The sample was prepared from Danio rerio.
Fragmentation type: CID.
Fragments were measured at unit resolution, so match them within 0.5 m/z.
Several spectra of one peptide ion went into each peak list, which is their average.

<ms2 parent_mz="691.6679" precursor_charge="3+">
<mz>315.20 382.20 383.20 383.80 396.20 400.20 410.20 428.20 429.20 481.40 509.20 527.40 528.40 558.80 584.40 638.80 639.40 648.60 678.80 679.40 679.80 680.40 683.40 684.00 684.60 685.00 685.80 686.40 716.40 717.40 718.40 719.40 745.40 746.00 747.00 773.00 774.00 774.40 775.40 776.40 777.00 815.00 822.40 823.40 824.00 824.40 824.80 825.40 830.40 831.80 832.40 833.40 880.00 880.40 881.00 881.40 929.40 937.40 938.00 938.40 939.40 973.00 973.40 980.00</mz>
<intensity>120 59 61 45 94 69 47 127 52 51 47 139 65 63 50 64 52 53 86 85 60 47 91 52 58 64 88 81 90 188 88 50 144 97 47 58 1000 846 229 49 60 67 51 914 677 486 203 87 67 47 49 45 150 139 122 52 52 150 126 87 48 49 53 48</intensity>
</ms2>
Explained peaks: {"b4+": 315.20, "b5-H2O+": 410.20, "b5+": 428.20, "b6+": 527.40, "b6+ 13C": 528.40, "y9++": 558.80, "b7+": 584.40, "y10++": 638.80, "b13++": 678.80, "b8+": 683.40, "prec-H2O+++": 685.80, "y6+": 717.40, "y6+ 13C": 718.40, "y12++": 745.40, "y13++": 774.00, "y14++": 823.40, "y7+": 832.40, "y15++": 880.00, "y16++": 937.40, "y17++": 973.00}
First choice: AGADIVGVNC[Carbamidomethyl]HFDPLTC[Carbamidomethyl]VK
Estimated probability: 99%
Runners-up: none found
Modified residues: carbamidomethylation on C10 and carbamidomethylation on C17
Bonds covered: 11 of 18
Protein match: Betaine--homocysteine S-methyltransferase 1 (bhmt, Q32LQ4)
Location: 203-221
Species: Danio rerio
Order not fixed by the main ion series: A1-G2, H11-F12, P14-K19